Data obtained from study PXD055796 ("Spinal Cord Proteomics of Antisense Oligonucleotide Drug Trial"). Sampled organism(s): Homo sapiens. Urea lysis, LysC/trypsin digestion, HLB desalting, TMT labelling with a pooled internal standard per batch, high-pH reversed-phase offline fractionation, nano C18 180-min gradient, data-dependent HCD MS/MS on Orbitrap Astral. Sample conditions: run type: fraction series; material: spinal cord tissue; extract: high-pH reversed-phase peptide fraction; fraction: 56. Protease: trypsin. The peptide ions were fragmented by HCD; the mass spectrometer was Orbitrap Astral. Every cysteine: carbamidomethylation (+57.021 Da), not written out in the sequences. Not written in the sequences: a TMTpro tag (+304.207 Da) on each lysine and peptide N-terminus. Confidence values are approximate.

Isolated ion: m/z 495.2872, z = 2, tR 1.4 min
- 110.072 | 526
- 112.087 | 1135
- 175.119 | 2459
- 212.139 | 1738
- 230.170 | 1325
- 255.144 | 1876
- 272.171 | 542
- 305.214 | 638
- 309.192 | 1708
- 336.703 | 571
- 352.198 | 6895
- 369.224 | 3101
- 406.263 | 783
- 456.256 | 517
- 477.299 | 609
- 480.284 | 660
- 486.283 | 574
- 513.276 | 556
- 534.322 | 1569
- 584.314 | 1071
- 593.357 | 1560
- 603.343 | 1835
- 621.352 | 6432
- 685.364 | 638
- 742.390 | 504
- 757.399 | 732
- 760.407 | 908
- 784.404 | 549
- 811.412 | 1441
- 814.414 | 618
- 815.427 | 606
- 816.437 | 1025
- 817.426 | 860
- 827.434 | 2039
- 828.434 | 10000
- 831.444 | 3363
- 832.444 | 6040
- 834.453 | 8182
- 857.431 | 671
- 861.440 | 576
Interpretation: TAGSPPR (near certain, 99%)
Modified residues: only the fixed ones; Intensity explained: 42%; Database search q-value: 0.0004; Protein: Endothelin receptor type B (EDNRB, P24530); Location: 77-83; Protein's organism: Homo sapiens; Residues the ladder does not order: none
Explained peaks: [(112.087, "Imm-R-17"), (175.119, "y1"), (255.144, "y2-17"), (272.171, "y2"), (305.214, "whole tag"), (352.198, "y3-17"), (369.224, "y3"), (406.263, "b1"), (456.256, "y4"), (477.299, "b2"), (486.283, "precursor-18^2"), (513.276, "y5"), (534.322, "b3"), (584.314, "y6"), (593.357, "a4"), (603.343, "b4-18"), (621.352, "b4")]